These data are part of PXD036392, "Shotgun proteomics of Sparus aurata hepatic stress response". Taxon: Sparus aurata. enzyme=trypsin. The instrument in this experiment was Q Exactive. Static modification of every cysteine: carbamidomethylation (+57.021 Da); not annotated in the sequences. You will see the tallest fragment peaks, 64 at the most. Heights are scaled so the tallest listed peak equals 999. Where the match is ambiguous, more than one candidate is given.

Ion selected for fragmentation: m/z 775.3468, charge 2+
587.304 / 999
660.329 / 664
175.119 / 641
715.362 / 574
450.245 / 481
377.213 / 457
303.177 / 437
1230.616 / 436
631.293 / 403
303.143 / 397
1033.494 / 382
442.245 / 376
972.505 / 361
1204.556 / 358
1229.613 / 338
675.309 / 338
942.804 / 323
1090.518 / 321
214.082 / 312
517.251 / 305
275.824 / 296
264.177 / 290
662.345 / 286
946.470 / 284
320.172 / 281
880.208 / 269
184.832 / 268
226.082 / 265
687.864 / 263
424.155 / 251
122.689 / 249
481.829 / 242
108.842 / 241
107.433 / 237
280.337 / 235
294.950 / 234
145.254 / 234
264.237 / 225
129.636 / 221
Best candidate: GGSSGGGGGGGFQHFQR, probability 99%
Molecular formula: C64H92N24O22
Precursor mass error: -1.8 ppm
Explained intensity: 36%
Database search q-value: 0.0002
Neutral mass: 1548.679 Da
Ion assignments:
y1 175.12
y2 303.18
y3 450.25
y9^2+ 517.25
y4 587.30
y13^2+ 631.29
y5 715.36
y9 1033.49
y10 1090.52
y12 1204.56